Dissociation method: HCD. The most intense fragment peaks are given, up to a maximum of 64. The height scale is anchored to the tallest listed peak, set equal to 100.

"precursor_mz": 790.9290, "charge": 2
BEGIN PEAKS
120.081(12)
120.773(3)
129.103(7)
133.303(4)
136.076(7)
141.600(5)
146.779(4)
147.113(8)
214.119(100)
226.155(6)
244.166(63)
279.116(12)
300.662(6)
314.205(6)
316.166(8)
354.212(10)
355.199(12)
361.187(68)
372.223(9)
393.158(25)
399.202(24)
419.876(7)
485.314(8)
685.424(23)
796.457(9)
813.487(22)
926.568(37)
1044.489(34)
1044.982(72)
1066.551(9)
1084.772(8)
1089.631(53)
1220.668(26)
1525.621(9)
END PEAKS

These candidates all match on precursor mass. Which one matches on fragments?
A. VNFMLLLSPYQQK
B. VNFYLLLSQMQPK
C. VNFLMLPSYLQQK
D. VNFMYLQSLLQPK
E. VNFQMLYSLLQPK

D
Matched fragment ions of the b and y series: 5 for A, 6 for B, 4 for C, 11 for D and 8 for E.

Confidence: very high
Marked peaks: [(120.081, "F immonium"), (129.103, "y1-H2O"), (136.076, "Y immonium"), (147.113, "y1"), (214.119, "b2"), (226.155, "y2-H2O"), (244.166, "y2"), (279.116, "int(FM)"), (314.205, "int(SLL)"), (354.212, "y3-H2O"), (355.199, "y3-NH3"), (361.187, "b3"), (372.223, "y3"), (393.158, "int(NFM)"), (485.314, "y4"), (685.424, "y6"), (796.457, "y7-NH3"), (813.487, "y7"), (926.568, "y8"), (1089.631, "y9"), (1220.668, "y10")]